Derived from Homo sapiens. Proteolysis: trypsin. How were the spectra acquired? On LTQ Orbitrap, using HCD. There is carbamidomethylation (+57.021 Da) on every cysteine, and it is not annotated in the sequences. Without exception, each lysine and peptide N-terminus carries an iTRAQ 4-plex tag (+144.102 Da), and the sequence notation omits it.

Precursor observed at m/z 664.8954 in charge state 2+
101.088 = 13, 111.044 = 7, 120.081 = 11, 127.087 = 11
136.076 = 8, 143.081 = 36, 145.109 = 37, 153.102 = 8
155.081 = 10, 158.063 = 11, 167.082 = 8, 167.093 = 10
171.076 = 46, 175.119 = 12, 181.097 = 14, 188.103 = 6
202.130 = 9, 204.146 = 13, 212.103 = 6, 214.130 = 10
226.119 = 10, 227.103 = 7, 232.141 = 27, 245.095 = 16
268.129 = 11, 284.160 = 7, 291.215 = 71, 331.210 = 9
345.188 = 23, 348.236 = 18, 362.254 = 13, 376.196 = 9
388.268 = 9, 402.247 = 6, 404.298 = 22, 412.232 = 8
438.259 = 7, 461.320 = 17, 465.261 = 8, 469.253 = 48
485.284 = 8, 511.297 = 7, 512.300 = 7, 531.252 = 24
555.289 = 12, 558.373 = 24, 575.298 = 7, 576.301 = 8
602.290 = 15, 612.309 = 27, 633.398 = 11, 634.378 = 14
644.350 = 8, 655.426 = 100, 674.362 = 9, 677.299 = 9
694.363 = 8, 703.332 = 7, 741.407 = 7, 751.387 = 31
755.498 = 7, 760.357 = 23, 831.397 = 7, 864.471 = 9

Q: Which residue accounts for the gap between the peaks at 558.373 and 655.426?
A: It works out to 97.053, which fits proline (P) (residue mass 97.053).

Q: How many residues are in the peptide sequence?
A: Length: 10 residues.

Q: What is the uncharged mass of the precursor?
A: Applying (m/z − 1.00728) × 2 yields 1327.776 Da.

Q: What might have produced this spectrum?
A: SVPM(+15.99)VPPGIK
Probability: 0.99

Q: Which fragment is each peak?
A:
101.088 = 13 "?", 111.044 = 7 "?", 120.081 = 11 "?", 127.087 = 11 "?"
136.076 = 8 "?", 143.081 = 36 "?", 145.109 = 37 "whole tag", 153.102 = 8 "?"
155.081 = 10 "?", 158.063 = 11 "?", 167.082 = 8 "?", 167.093 = 10 "?"
171.076 = 46 "?", 175.119 = 12 "?", 181.097 = 14 "?", 188.103 = 6 "?"
202.130 = 9 "?", 204.146 = 13 "a1", 212.103 = 6 "?", 214.130 = 10 "?"
226.119 = 10 "?", 227.103 = 7 "?", 232.141 = 27 "b1", 245.095 = 16 "?"
268.129 = 11 "?", 284.160 = 7 "?", 291.215 = 71 "y1", 331.210 = 9 "b2"
345.188 = 23 "?", 348.236 = 18 "?", 362.254 = 13 "?", 376.196 = 9 "?"
388.268 = 9 "?", 402.247 = 6 "?", 404.298 = 22 "y2", 412.232 = 8 "?"
438.259 = 7 "?", 461.320 = 17 "y3", 465.261 = 8 "?", 469.253 = 48 "?"
485.284 = 8 "?", 511.297 = 7 "b4-CH4SO", 512.300 = 7 "?", 531.252 = 24 "?"
555.289 = 12 "?", 558.373 = 24 "y4", 575.298 = 7 "b4", 576.301 = 8 "?"
602.290 = 15 "?", 612.309 = 27 "?", 633.398 = 11 "?", 634.378 = 14 "?"
644.350 = 8 "?", 655.426 = 100 "y5", 674.362 = 9 "b5", 677.299 = 9 "?"
694.363 = 8 "?", 703.332 = 7 "?", 741.407 = 7 "?", 751.387 = 31 "?"
755.498 = 7 "?", 760.357 = 23 "?", 831.397 = 7 "?", 864.471 = 9 "?"

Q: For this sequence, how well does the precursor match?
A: Calculation gives m/z 664.8961, hence an error of -1.1 ppm.

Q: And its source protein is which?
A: Lumican (LUM, P51884), residues 60 to 69.

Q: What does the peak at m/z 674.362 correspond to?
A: The signal at m/z 674.362 corresponds to b5, namely the first 5 residues (SVPMV), charge 1+.

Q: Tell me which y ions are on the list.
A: y1, y2, y3, y4 and y5.